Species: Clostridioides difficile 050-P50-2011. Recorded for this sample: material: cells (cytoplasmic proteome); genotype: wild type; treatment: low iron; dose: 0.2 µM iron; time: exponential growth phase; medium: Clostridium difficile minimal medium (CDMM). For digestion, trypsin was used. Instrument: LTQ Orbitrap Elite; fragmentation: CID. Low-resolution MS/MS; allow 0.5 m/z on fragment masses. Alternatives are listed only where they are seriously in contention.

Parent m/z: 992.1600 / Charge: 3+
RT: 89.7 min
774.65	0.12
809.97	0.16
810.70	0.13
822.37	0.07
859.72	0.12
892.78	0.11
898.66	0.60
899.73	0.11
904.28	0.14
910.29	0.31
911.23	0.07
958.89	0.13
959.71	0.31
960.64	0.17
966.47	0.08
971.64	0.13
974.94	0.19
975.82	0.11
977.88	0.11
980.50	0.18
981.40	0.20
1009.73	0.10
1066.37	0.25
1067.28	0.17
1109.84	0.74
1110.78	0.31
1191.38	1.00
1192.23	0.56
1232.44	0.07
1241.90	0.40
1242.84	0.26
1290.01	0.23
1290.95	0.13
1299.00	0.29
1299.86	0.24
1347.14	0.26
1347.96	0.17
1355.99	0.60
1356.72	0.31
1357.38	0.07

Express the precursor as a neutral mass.
Mass (neutral) 2973.458 Da, computed as (m/z − 1.00728) × 3.

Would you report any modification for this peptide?
None.

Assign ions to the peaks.
774.65 (y14++), 809.97 (y15++), 859.72 (y16++), 910.29 (y17++), 959.71 (y18++), 1066.37 (y20++), 1109.84 (y21++), 1191.38 (y22++), 1241.90 (y23++), 1299.00 (y24++), 1355.99 (y25++), 904.28 (y25+++), 1356.72 (b12+), 1232.44 (y23-H2O++)

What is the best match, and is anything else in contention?
TYNNTYSNVVTVAGEDRIETAIELSSK (0.99)

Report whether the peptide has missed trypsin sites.
1 found, after R17.

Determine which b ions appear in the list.
b12.

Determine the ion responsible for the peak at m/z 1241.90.
You are looking at y23++ at m/z 1241.90, which corresponds to the last 23 residues (TYSNVVTVAGEDRIETAIELSSK), charge 2+.

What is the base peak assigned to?
The peak at m/z 1191.38 is y22++: the last 22 residues (YSNVVTVAGEDRIETAIELSSK), charge 2+.